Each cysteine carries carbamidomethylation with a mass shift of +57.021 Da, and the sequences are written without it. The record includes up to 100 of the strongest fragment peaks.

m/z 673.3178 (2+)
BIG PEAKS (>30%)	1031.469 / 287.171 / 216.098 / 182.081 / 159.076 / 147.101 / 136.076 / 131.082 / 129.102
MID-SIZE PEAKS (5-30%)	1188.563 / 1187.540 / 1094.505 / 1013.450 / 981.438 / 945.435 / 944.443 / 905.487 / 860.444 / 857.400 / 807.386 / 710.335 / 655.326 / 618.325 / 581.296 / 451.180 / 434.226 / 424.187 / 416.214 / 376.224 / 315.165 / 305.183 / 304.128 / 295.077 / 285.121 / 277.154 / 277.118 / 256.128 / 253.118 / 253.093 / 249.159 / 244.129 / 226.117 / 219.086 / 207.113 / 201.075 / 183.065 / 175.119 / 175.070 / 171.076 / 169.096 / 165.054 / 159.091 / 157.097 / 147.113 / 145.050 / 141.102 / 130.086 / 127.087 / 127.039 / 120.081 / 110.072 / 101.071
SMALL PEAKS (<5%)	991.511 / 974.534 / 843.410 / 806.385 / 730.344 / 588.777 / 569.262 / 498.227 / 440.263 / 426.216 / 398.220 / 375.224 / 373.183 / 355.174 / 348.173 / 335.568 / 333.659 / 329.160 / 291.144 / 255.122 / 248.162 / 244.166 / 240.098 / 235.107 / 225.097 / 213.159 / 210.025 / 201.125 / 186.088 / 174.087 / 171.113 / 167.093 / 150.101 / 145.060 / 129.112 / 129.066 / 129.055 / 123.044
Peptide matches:
#1 SAGVSSFEFEGTK, secure, 99%
Modifications: none | Theoretical neutral mass: 1344.6198 Da | Error: +1.0 ppm | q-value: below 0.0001 | Residues whose order the peaks leave open: S1-A2
Fragment matches:
147.113  y1
248.162  y2
305.183  y3
434.226  y4
581.296  y5
710.335  y6
857.400  y7
944.443  y8
1031.469  y9
1187.540  y11
159.076  b2
216.098  b3
315.165  b4
129.102  y1-H2O
130.086  y1-NH3
287.171  y3-H2O
416.214  y4-H2O
1013.450  y9-H2O
131.082  a2
101.071  internal AG-CO
129.066  internal AG
157.097  internal GV
175.070  internal SS
207.113  internal SF-CO
226.117  internal GVS-H2O
235.107  internal SF
244.129  internal GVS
277.118  internal FE
424.187  internal FEF
451.180  internal SSFE
120.081  imm F

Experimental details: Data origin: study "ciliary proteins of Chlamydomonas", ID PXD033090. This one is from Chlamydomonas reinhardtii. Experimental condition: strain: 21gr (CC-1690, mt+); genotype: wild type; material: cilia. Digestion enzyme: trypsin. Which instrument and fragmentation? Q Exactive HF and HCD.